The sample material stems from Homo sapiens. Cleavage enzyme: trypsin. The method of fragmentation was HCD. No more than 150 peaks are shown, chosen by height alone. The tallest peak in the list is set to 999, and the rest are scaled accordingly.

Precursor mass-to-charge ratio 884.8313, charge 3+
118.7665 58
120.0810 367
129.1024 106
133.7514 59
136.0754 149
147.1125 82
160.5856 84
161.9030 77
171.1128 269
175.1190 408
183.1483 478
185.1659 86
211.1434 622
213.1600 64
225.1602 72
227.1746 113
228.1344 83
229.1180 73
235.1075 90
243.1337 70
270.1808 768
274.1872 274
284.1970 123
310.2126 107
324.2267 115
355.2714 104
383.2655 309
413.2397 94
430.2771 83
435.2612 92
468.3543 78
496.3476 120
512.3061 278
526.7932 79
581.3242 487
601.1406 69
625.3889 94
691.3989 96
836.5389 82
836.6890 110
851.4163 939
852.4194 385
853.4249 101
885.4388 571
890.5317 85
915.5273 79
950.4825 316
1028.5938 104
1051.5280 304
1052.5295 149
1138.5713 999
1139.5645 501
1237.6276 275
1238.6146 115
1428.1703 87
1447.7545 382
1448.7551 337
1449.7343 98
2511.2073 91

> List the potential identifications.
GLVILEPLLAGEPLVSTVC(cam)NFGVVR
Match confidence: 99%
Other possibilities: none in contention

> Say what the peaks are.
120.0810  immonium F
171.1128  b2
175.1190  y1
183.1483  int PL-CO
185.1659  int LV-CO
211.1434  int PL
213.1600  int LV
227.1746  int IL
243.1337  int LE
270.1808  b3
274.1872  y2
310.2126  int PLV
324.2267  int PLL
355.2714  a4
383.2655  b4
430.2771  y4
468.3543  a5
496.3476  b5
581.3242  int PLLAGE
625.3889  b6
851.4163  y7
852.4194  y7 isotope
853.4249  y7 2nd isotope
950.4825  y8
1051.5280  y9
1052.5295  y9 isotope
1138.5713  y10
1237.6276  y11
1447.7545  y13
1448.7551  y13 isotope

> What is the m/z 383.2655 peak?
The ion b4 gives the peak at m/z 383.2655; it corresponds to the first 4 residues (GLVI), charge 1+.